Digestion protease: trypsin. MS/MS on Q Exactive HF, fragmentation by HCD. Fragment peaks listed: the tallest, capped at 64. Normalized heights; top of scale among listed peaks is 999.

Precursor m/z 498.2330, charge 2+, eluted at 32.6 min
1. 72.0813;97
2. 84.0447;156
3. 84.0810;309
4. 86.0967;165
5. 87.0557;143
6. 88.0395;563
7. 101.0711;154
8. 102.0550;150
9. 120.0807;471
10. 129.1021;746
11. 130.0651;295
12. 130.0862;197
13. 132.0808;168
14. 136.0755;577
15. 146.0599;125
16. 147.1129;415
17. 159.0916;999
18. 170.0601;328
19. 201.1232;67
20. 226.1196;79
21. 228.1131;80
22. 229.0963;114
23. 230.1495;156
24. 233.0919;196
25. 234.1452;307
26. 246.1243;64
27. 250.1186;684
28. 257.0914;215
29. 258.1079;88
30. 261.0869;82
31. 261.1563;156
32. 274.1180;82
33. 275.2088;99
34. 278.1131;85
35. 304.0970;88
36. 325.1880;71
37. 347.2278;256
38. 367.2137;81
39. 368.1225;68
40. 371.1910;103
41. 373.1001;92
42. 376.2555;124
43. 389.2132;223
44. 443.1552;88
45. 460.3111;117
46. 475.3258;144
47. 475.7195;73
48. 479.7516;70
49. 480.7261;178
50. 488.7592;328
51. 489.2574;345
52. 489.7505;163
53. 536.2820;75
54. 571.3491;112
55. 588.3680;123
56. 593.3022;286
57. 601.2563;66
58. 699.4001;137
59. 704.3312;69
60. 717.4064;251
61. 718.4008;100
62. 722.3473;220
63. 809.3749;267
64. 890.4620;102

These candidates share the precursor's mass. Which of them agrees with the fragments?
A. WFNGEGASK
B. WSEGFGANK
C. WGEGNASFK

B, that is, WSEGFGANK.

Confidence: confident, 99%
Ions assigned: 84.0447 = imm(E-H2O), 84.0810 = imm(K-NH3), 87.0557 = imm(N), 102.0550 = imm(E), 120.0807 = imm(F), 129.1021 = y1-H2O, 130.0862 = y1-NH3, 147.1129 = y1, 159.0916 = imm(W), 246.1243 = a2, 261.1563 = y2, 274.1180 = b2, 389.2132 = y4, 536.2820 = y5, 593.3022 = y6, 704.3312 = y7-H2O, 722.3473 = y7, 809.3749 = y8